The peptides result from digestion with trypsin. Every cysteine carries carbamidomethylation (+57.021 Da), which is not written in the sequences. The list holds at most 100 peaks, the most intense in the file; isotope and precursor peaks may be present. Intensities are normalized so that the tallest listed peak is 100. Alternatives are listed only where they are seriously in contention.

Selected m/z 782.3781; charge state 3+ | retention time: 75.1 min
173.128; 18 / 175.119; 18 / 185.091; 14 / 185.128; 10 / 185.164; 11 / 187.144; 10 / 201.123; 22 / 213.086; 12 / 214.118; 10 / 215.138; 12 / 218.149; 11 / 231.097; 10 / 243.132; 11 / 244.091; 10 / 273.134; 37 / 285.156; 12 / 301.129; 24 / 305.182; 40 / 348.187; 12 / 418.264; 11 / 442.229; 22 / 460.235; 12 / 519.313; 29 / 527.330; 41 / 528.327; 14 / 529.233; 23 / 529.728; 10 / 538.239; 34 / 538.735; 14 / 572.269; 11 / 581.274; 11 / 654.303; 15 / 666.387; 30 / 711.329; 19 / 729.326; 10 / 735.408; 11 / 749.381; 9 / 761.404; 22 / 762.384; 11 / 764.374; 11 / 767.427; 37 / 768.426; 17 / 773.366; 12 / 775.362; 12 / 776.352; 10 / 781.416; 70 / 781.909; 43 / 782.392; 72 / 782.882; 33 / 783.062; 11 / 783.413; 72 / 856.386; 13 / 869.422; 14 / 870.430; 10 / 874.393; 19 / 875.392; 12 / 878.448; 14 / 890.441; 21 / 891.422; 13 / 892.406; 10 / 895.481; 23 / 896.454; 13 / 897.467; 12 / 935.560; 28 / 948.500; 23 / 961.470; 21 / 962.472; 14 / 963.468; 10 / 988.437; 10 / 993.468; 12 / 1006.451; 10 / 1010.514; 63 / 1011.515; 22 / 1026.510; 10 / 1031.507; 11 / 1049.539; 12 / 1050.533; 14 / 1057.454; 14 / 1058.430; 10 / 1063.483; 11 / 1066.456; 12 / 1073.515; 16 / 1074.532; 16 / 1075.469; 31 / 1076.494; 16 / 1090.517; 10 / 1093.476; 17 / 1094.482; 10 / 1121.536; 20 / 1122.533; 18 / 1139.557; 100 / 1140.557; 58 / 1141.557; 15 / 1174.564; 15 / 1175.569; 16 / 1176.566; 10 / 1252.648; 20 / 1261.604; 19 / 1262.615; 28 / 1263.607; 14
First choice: ETKTPDGYNSIEDQTFTISAK
Certainty: almost certain
PTMs: none
Bond coverage: 14 of 20
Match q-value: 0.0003
Peak annotations: 187.14 internal TI-CO, 201.12 y2-NH3, 213.09 b2-H2O, 215.14 internal TI, 218.15 y2, 231.10 b2, 243.13 internal IE, 244.09 internal DQ, 305.18 y3, 418.26 y4, 442.23 b4-H2O, 460.24 b4, 519.31 y5, 538.24 b10-H2O 2+, 654.30 b6-H2O, 666.39 y6, 711.33 b7-H2O, 767.43 y7, 768.43 y7 isotope, 874.39 b8-H2O, 875.39 b8-H2O isotope, 878.45 y8-NH3, 892.41 b8, 895.48 y8, 988.44 b9-H2O, 1006.45 b9, 1010.51 y9, 1011.52 y9 isotope, 1075.47 b10-H2O, 1093.48 b10, 1094.48 b10 isotope, 1121.54 y10-H2O, 1122.53 y10-H2O isotope, 1139.56 y10, 1140.56 y10 isotope, 1141.56 y10 2nd isotope, 1252.65 y11
Likely also present: VSHANILSIDTTEAESM(ox)PGVVR, 3+, precursor 781.40. Ions: 175.12 y1, 527.33 y5, 735.41 b7, 890.44 y8, 961.47 y9, 1090.52 y10